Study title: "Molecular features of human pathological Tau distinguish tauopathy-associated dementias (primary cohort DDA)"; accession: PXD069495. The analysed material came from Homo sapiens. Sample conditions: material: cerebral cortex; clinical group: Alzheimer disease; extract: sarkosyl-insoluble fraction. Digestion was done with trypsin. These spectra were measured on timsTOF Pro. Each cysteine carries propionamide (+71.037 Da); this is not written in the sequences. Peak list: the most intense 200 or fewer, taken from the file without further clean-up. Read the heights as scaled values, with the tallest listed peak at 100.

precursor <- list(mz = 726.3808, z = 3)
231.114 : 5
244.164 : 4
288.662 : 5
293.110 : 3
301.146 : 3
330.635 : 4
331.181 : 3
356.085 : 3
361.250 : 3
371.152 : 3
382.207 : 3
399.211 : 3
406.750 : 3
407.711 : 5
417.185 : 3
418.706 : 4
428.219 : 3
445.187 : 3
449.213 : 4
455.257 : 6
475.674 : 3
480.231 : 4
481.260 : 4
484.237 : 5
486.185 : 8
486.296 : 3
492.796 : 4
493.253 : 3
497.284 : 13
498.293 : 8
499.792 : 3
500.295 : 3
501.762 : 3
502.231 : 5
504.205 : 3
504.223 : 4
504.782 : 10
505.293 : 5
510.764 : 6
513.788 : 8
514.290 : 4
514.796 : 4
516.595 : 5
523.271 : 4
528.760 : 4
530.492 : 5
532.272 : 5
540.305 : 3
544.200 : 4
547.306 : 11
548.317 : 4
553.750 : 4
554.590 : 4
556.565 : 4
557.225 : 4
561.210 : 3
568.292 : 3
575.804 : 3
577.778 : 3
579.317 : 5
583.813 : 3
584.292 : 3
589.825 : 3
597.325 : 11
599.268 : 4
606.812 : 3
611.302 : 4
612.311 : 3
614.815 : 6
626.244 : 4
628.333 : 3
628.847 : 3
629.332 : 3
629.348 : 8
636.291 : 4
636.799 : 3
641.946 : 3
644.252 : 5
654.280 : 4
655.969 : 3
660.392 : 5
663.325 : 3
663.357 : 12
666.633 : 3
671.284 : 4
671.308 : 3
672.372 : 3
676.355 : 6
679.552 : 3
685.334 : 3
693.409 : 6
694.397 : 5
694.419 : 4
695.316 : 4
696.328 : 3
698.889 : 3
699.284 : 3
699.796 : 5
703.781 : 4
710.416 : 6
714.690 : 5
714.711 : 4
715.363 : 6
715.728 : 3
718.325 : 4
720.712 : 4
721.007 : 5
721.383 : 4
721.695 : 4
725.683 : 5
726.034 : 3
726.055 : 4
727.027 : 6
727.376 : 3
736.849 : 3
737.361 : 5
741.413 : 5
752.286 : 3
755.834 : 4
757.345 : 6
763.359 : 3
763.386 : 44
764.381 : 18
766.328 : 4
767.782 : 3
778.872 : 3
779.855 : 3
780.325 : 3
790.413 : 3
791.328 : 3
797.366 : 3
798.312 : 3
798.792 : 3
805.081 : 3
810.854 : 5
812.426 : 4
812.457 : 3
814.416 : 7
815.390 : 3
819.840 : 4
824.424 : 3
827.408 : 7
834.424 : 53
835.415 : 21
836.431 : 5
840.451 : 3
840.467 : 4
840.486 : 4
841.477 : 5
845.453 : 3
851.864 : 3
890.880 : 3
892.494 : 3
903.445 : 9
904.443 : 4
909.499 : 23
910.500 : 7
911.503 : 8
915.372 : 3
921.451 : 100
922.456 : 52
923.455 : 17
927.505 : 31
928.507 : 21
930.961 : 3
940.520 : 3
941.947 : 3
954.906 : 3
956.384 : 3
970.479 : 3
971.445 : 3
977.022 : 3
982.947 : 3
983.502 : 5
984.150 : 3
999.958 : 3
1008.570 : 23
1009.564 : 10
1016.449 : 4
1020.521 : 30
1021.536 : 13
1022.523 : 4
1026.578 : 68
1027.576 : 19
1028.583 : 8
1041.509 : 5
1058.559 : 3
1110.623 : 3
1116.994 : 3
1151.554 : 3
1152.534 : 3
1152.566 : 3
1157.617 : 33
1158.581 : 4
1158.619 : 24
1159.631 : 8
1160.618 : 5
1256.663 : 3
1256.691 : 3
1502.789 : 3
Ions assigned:
361.250 y3
547.306 y5
676.355 y6
763.386 y7
834.424 y8
921.451 y9
1020.521 y10
510.764 y10(2+)
1151.554 y11
497.284 b4
693.409 b6
840.486 b7
927.505 b8
1026.578 b9
513.788 b9(2+)
1157.617 b10
579.317 b10(2+)
1256.691 b11
628.847 b11(2+)
672.372 b12(2+)
903.445 y9-H2O
501.762 y10-H2O(2+)
909.499 b8-H2O
455.257 b8-H2O(2+)
1008.570 b9-H2O
504.782 b9-H2O(2+)
663.357 b12-H2O(2+)
698.889 b13-H2O(2+)
720.712 precursor-NH3(3+)
514.290 b9(2+)+i
514.796 b9(2+)+2i
904.443 y9-H2O+i
910.500 b8-H2O+i
911.503 b8-H2O+2i
922.456 y9+i
923.455 y9+2i
928.507 b8+i
1009.564 b9-H2O+i
1027.576 b9+i
1028.583 b9+2i
1152.566 y11+i
1158.619 b10+i
1159.631 b10+2i
ID: VIFHPVFSVMVSASEDATIK [firm, 99%]
PTMs: none | Elemental formula: C100H157N23O29S | Theoretical neutral mass: 2176.1238 Da | Precursor error: -1.5 ppm | From protein: Platelet-activating factor acetylhydrolase IB subunit beta (PAFAH1B1, P43034) | Protein's organism: Homo sapiens